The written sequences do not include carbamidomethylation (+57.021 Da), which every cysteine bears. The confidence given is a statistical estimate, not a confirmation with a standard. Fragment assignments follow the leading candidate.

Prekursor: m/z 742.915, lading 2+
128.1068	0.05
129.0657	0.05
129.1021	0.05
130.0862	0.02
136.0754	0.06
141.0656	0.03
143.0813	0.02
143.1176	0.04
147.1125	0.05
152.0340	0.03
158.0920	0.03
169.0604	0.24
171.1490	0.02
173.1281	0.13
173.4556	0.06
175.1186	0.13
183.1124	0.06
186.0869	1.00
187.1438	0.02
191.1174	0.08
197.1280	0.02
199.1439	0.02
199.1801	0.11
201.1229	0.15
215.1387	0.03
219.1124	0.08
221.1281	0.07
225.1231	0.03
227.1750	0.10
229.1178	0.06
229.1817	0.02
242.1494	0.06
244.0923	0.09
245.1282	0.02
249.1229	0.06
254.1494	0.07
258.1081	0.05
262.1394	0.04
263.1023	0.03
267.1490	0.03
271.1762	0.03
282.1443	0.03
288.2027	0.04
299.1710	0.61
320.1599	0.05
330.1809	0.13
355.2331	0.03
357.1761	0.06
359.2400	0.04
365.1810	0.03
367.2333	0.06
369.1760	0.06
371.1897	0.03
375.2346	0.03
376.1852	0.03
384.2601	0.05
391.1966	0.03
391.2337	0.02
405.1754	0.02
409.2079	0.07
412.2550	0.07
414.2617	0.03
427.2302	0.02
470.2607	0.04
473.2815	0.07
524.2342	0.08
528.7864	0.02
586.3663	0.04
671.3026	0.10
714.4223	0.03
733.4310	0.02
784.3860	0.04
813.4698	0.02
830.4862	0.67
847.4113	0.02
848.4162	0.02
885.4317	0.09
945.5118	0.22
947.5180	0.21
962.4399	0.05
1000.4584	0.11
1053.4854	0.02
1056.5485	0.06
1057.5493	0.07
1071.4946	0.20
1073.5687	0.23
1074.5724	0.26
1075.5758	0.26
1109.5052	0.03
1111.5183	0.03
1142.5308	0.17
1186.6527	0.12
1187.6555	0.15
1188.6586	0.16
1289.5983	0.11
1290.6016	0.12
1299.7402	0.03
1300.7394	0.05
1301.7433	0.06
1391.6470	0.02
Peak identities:
y1+ +R: 175.1186
y2+ +L: 288.2027
y3+ +A: 359.2400
y4+ +N: 473.2815
y5+ +L: 586.3663
y6+ +F: 733.4310
y7+ +P: 830.4862
y8+ +D: 945.5118
y9+ +Q: 1073.5687
y10+ +L: 1186.6527
y11+ +L: 1299.7402
b2+ +GQ: 186.0869
b3+ +L: 299.1710
b4+ +L: 412.2550
y9-NH3+: 1056.5485
b2-NH3+: 169.0604
b3-NH3+: 282.1443
a2+: 158.0920
a3+: 271.1762
a4+: 384.2601
int. LL-CO: 199.1801
int. LL: 227.1750
int. QL: 242.1494
int. QD: 244.0923
int. PF: 245.1282
int. QLL: 355.2331
int. LQD: 357.1761
int. LLQD: 470.2607
y9-NH3+ iso1: 1057.5493
y9+ iso1: 1074.5724
y9+ iso2: 1075.5758
y10+ iso1: 1187.6555
y10+ iso2: 1188.6586
Leading candidate: GQLLQDPFLNALR
Probability correct: 0.99
Modifications: none | Formula: C67H109N19O19 | Bonds covered: 11 of 12 | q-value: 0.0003 | Observed mass: 1483.815 Da | Stretches of unproven order: G1-Q2

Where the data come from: Protein digestion was performed with trypsin. For these measurements the instrument was Orbitrap Fusion and fragmentation was done by HCD.